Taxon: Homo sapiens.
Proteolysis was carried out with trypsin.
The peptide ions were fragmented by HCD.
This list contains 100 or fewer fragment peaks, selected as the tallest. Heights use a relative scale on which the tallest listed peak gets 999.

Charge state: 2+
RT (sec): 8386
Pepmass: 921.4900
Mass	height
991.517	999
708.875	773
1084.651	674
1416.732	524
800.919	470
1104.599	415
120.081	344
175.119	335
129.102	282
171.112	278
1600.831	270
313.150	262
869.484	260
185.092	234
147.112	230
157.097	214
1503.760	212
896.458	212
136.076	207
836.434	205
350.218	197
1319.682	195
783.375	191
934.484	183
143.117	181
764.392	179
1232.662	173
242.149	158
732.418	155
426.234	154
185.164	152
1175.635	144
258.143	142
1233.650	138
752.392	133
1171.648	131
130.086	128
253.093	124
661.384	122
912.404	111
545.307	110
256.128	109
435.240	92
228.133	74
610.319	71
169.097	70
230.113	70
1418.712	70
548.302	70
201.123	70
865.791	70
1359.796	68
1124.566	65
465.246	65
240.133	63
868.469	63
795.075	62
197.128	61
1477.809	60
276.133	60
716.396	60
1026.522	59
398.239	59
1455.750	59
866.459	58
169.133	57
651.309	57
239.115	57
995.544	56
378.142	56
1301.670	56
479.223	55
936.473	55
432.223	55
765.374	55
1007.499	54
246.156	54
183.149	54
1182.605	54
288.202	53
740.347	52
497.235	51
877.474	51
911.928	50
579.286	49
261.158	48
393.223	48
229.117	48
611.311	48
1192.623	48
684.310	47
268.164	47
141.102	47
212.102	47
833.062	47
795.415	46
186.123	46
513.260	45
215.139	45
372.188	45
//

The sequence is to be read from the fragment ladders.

The precursor ion (m/z 921.4900, charge 2+) has a neutral mass of 1840.965 Da.

Reading the y ions from the C-terminus, with water plus a proton (19.018) as the start:
y1 175.119: +156.101 = R
y2 246.156: +71.037 = A
y3 393.223: +147.067 = F
y5 651.309: +258.086 = maybe E + E
y6 764.392: +113.083 = L/I
y7 877.474: +113.082 = L/I
y? 991.517: +114.043 = maybe N, or G + G
y? 1104.599: +113.082 = L/I
y? 1175.635: +71.036 = A
y? 1232.662: +57.027 = G
y? 1319.682: +87.020 = S
y? 1416.732: +97.050 = P
y? 1503.760: +87.028 = S
y? 1600.831: +97.071 = P
Gap between the last y ion and the whole peptide (MH+): 241.14 = possibly L/I + Q (order not shown)

Starting from a proton (1.007), the b series reads from the N-terminus:
b2 171.112: +170.105 = possibly A + V, or G + L/I (order not shown)
b3 242.149: +71.037 = A
b5 426.234: +184.085 = possibly P + S (order not shown)
b7 610.319: +184.085 = possibly P + S (order not shown)

Sequence with mass gaps: [170.105]APSPSGAL[114.043]LL[258.086]FAR. Leu and Ile weigh the same, so both are written L.

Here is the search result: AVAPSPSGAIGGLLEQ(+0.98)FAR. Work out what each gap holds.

The gap of 170.105 is AV, calculated 170.106.
The gap of 114.043 is GG, calculated 114.043.
The gap of 258.086 is EQ(+0.98), calculated 258.085.
Its calculated mass is 1840.968 Da, and the precursor gives 1840.965.

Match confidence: 99%
Marked peaks:
imm. F 120.081
int AP-CO 141.102
a2 143.117
int PS-CO 157.097
int AP 169.097
b2 171.112
y1 175.119
int PS 185.092
int IGG 228.133
b3 242.149
y2 246.156
int APS 256.128
int VAP 268.164
int PSGA 313.150
y3 393.223
a5 398.239
b5 426.234
int PSPSGA 497.235
b7 610.319
y5 651.309
y14^2+ 708.875
y15^2+ 752.392
y6 764.392
y16^2+ 800.919
y17^2+ 836.434
y7 877.474
y9 991.517
y10 1104.599
y11 1175.635
y12 1232.662
y13-H2O 1301.670
y13 1319.682
y14 1416.732
y15 1503.760
y16 1600.831